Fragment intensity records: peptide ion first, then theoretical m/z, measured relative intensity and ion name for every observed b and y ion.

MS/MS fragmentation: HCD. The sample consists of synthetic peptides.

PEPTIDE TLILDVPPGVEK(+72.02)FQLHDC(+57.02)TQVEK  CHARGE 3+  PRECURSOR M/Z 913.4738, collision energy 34
    1604.7737 | 2 <y12>
    752.4553 | 1 <b7>
    655.4025 | 2 <b6>
    604.3301 | 6 <y5>
    556.3341 | 11 <b5>
    503.2824 | 6 <y4>
    441.3072 | 5 <b4>
    375.2238 | 9 <y3>
    328.2231 | 34 <b3>
    276.1554 | 8 <y2>
    215.1390 | 100 <b2>
    147.1128 | 10 <y1>

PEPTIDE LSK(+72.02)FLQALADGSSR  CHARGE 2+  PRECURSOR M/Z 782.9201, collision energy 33
    1164.6007 | 74 <y11>
    1017.5323 | 100 <y10>
    904.4483 | 86 <y9>
    776.3897 | 76 <y8>
    705.3526 | 51 <y7>
    661.3920 | 6 <b5>
    592.2686 | 42 <y6>
    548.3079 | 18 <b4>
    521.2314 | 22 <y5>
    406.2045 | 82 <y4>
    401.2395 | 34 <b3>
    262.1510 | 6 <y2>
    201.1234 | 14 <b2>
    175.1190 | 29 <y1>

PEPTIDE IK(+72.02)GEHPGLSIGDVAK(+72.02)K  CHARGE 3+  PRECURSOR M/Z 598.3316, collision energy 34
    1446.7587 | 3 <b14>
    1375.7216 | 3 <b13>
    1276.6532 | 11 <b12>
    1156.6572 | 74 <y11>
    1059.6045 | 25 <y10>
    1002.5830 | 13 <y9>
    991.5207 | 20 <b9>
    904.4887 | 8 <b8>
    889.4989 | 57 <y8>
    840.4518 | 65 <y15++>
    802.4669 | 28 <y7>
    791.4046 | 18 <b7>
    740.3937 | 36 <y14++>
    723.8830 | 2 <b14++>
    689.3828 | 100 <y6>
    647.3617 | 11 <y12++>
    638.8303 | 16 <b12++>
    637.3304 | 69 <b5>
    632.3614 | 14 <y5>
    578.8323 | 26 <y11++>
    552.8060 | 2 <b10++>
    517.3344 | 42 <y4>
    500.2715 | 14 <b4>
    496.2640 | 20 <b9++>
    452.7480 | 11 <b8++>
    445.2531 | 1 <y8++>
    418.2660 | 47 <y3>
    396.2060 | 37 <b7++>
    371.2289 | 16 <b3>
    367.6952 | 3 <b6++>
    347.2289 | 69 <y2>
    319.1689 | 8 <b5++>
    314.2074 | 39 <b2>
    147.1128 | 27 <y1>

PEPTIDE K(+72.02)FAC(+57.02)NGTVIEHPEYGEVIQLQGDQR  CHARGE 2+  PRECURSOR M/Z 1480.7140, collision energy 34
    1897.9039 | 6 <y16>
    1768.8613 | 6 <y15>
    1631.8024 | 34 <y14>
    1405.7070 | 5 <y12>
    1242.6437 | 12 <y11>
    1192.5667 | 8 <b10>
    1056.5796 | 8 <y9>
    957.5112 | 13 <y8>
    844.4272 | 11 <y7>
    716.3686 | 10 <y6>
    603.2845 | 9 <y5>
    475.2259 | 11 <y4>
    419.2289 | 19 <b3>
    348.1918 | 8 <b2>
    303.1775 | 100 <y2>
    175.1190 | 13 <y1>

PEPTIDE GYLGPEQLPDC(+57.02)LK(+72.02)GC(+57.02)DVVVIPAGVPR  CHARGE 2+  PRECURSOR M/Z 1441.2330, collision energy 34
    1926.9775 | 4 <y17>
    1338.7198 | 3 <y13>
    1121.6677 | 4 <y11>
    1006.6407 | 12 <y10>
    907.5724 | 9 <y9>
    858.4356 | 6 <b8>
    808.5040 | 15 <y8>
    745.3515 | 4 <b7>
    709.4355 | 27 <y7>
    617.2930 | 2 <b6>
    596.3515 | 100 <y6>
    499.2987 | 3 <y5>
    428.2616 | 4 <y4>
    391.1976 | 1 <b4>
    371.2401 | 1 <y3>
    334.1761 | 3 <b3>
    272.1717 | 15 <y2>
    221.0921 | 2 <b2>
    175.1190 | 4 <y1>

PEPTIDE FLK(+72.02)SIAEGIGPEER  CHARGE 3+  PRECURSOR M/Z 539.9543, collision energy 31
    1070.5476 | 1 <y10>
    1031.5771 | 1 <b9>
    957.4636 | 2 <y9>
    918.4931 | 5 <b8>
    886.4265 | 4 <y8>
    861.4716 | 4 <b7>
    757.3839 | 15 <y7>
    732.4291 | 5 <b6>
    700.3624 | 11 <y6>
    661.3920 | 4 <b5>
    587.2784 | 100 <y5>
    548.3079 | 5 <b4>
    544.8030 | 19 <b10++>
    530.2569 | 52 <y4>
    516.2922 | 3 <b9++>
    461.2758 | 13 <b3>
    459.7502 | 1 <b8++>
    433.2041 | 10 <y3>
    431.2395 | 7 <b7++>
    379.1956 | 2 <y7++>
    366.7182 | 3 <b6++>
    350.6848 | 2 <y6++>
    331.1996 | 2 <b5++>
    304.1616 | 19 <y2>
    294.1428 | 19 <y5++>
    274.6576 | 1 <b4++>
    265.6321 | 21 <y4++>
    261.1598 | 7 <b2>
    175.1190 | 20 <y1>

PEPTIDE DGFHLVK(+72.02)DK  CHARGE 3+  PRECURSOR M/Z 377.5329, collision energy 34
    811.4672 | 5 <y6>
    674.4083 | 41 <y5>
    561.3243 | 37 <y4>
    462.2558 | 100 <y3>
    457.1830 | 6 <b4>
    406.2372 | 32 <y6++>
    262.1397 | 56 <y2>
    173.0557 | 4 <b2>
    147.1128 | 46 <y1>

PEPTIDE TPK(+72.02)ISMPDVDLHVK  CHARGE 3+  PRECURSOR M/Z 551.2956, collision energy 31
    1253.6559 | 4 <y11>
    942.4601 | 16 <b8>
    922.4993 | 35 <y8>
    825.4465 | 15 <y7>
    730.3804 | 10 <b6>
    635.3234 | 1 <b11++>
    611.3511 | 28 <y5>
    599.3399 | 24 <b5>
    512.3079 | 12 <b4>
    496.3242 | 24 <y4>
    461.7533 | 28 <y8++>
    399.2238 | 9 <b3>
    383.2401 | 23 <y3>
    248.6657 | 3 <y4++>
    246.1812 | 100 <y2>
    200.1155 | 4 <b3++>
    199.1077 | 5 <b2>
    192.1237 | 3 <y3++>
    147.1128 | 90 <y1>

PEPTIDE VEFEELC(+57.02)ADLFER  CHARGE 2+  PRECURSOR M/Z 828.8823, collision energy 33
    1557.6890 | 4 <y12>
    1428.6464 | 45 <y11>
    1281.5780 | 44 <y10>
    1152.5354 | 67 <y9>
    1093.4507 | 1 <b9>
    1023.4928 | 76 <y8>
    978.4237 | 1 <b8>
    910.4088 | 100 <y7>
    750.3781 | 38 <y6>
    747.3560 | 2 <b6>
    679.3409 | 21 <y5>
    634.2719 | 5 <b5>
    564.3140 | 42 <y4>
    512.2501 | 1 <y8++>
    505.2293 | 7 <b4>
    455.7080 | 2 <y7++>
    451.2299 | 15 <y3>
    376.1867 | 13 <b3>
    304.1616 | 8 <y2>
    229.1183 | 68 <b2>
    175.1190 | 20 <y1>

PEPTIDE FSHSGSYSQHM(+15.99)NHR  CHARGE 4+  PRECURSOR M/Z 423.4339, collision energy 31
    710.3151 | 9 <y5>
    660.2809 | 4 <y11++>
    616.7649 | 32 <y10++>
    603.2521 | 17 <b6>
    573.2562 | 26 <y4>
    544.7382 | 11 <y8++>
    515.2200 | 63 <y13+++>
    486.2094 | 21 <y12+++>
    463.2065 | 100 <y7++>
    459.1987 | 7 <b4>
    426.2208 | 31 <y3>
    419.6905 | 29 <y6++>
    392.5052 | 20 <y9+++>
    363.4945 | 15 <y8+++>
    355.6612 | 52 <y5++>
    312.1779 | 9 <y2>
    309.1401 | 39 <y7+++>
    302.1297 | 10 <b6++>
    280.1294 | 13 <y6+++>
    258.6137 | 15 <b5++>
    235.1077 | 9 <b2>
    175.1190 | 84 <y1>
    156.5926 | 10 <y2++>

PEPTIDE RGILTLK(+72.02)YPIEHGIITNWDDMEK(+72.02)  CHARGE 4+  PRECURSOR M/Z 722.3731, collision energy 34
    1117.0277 | 14 <y17++>
    1110.4408 | 14 <y8>
    1017.6091 | 20 <b8>
    1016.9697 | 42 <y16++>
    1009.3931 | 13 <y7>
    935.4380 | 100 <y15++>
    895.3502 | 18 <y6>
    889.0222 | 9 <b15++>
    854.5458 | 75 <b7>
    765.8483 | 23 <y12++>
    709.2709 | 30 <y5>
    654.4297 | 50 <b6>
    594.2440 | 22 <y4>
    541.3456 | 36 <b5>
    440.2980 | 10 <b4>
    348.1765 | 17 <y2>
    271.1765 | 81 <b5++>
    110.0706 | 29 <y1++>

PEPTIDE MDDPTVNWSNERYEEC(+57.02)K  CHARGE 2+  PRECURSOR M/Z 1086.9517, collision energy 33
    1514.6328 | 100 <y11>
    1400.5900 | 53 <y10>
    1214.5106 | 91 <y9>
    1127.4786 | 20 <y8>
    1013.4357 | 18 <y7>
    906.4045 | 55 <y14++>
    884.3931 | 14 <y6>
    659.2705 | 17 <b6>
    560.2021 | 12 <b5>
    362.1017 | 56 <b3>
    307.1435 | 45 <y2>
    247.0747 | 16 <b2>
    147.1128 | 15 <y1>